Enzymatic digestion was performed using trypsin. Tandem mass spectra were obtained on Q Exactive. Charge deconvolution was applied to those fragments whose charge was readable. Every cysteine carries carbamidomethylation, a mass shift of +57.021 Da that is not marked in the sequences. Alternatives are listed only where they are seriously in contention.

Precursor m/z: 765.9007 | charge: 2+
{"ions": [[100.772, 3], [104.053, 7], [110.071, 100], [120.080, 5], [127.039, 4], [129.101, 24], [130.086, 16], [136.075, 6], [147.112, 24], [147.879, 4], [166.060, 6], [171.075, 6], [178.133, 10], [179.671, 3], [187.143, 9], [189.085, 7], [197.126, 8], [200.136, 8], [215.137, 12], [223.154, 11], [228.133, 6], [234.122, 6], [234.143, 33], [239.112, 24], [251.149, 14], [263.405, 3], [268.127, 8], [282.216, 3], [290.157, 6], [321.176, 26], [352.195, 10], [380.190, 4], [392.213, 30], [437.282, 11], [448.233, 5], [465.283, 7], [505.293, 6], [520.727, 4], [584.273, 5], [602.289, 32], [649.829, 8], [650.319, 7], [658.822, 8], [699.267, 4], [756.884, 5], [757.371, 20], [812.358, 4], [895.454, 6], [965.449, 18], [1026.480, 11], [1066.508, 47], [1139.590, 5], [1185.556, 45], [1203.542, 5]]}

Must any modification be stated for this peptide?
None to report.

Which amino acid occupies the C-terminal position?
Lysine, i.e. K.

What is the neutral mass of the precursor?
1529.787 Da, where the mass equals 2 times (m/z − 1.00728).

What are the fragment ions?
y1 +K 147.112
y2 +S 234.143
y3 +S 321.176
y4 +A 392.213
y5 +L 505.293
y9 965.449
y10 +T 1066.508
y11++ +H 602.289
y12++ +L 658.822
b2 +LT 215.137
b4 +LH 465.283
b8 895.454
b8++ 448.233
b9 +M 1026.480
b10 +L 1139.590
y1-H2O 129.101
y1-NH3 130.086
y11-H2O 1185.556
y12-H2O++ 649.829
y12-NH3++ 650.319
b2-H2O 197.126
a2 187.143
a4 437.282
precursor-H2O++ 756.884
precursor-NH3++ 757.371
int TS-H2O 171.075
int TS 189.085
int LH-CO 223.154
int HT 239.112
int LH 251.149
int TLH 352.195
imm. M 104.053
imm. H 110.071

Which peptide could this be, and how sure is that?
LTLHTSNQMLASSK
Certainty: 0.99

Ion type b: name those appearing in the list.
b2, b4, b8, b9 and b10.

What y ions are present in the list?
y1, y2, y3, y4, y5, y9, y10, y11 and y12.

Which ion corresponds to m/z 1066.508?
The peak at m/z 1066.508 comes from y10, that is, the last 10 residues (TSNQMLASSK), charge 1+.